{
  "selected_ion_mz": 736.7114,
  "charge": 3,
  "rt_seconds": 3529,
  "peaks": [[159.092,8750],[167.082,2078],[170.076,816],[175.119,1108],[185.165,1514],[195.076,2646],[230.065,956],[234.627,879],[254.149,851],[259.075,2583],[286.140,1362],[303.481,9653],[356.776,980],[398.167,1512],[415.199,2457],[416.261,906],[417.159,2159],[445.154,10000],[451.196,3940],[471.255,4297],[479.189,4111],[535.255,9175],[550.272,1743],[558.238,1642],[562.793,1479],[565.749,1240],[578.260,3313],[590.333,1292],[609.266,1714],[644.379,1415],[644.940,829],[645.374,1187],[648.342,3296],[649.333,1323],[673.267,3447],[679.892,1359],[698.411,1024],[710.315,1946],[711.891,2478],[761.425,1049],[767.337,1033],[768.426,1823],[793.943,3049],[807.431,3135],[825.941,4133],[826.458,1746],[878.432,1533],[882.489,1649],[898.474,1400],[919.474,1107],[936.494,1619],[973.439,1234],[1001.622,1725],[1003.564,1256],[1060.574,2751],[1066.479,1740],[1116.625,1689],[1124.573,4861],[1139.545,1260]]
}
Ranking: {"[-17.0265]-QM[+15.9949]WLDLGLKPEHILPGSM[+15.9949]K": "confident, 99%"}
Modifications: cyclisation to pyroglutamate on the N-terminus, oxidation on M2 and oxidation on M18 | Monoisotopic mass: 2207.1119 Da | Precursor error: +0.2 ppm | Explained intensity: 56% | Bonds covered: 10 of 18 | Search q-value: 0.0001 | Stretches of unproven order: Q1-M2, G7-K9, P10-E11, P15-K19
Explained peaks: 159.092 = immonium W; 195.076 = b2-CH4SO; 259.075 = b2; 286.140 = DLG internal; 415.199 = WLD internal; 417.159 = a3; 445.154 = b3; 471.255 = y5-CH4SO; 535.255 = y5; 558.238 = b4; 562.793 = y10 2+; 590.333 = PEHIL internal; 609.266 = b5-CH4SO; 648.342 = y6; 673.267 = b5; 679.892 = y13-CH4SO 2+; 711.891 = y13 2+; 761.425 = y7; 768.426 = y14 2+; 793.943 = y15-CH4SO 2+; 825.941 = y15 2+; 882.489 = y16 2+; 898.474 = y8; 1060.574 = y10-CH4SO; 1124.573 = y10

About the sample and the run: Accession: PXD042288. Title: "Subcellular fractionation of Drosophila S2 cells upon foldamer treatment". Species: Drosophila melanogaster. Sample conditions: material: cultured cells; medium: Schneider's Drosophila medium; time: 48 h. Protein cleavage by trypsin. The instrument in this experiment was Q Exactive HF; ions were fragmented by HCD.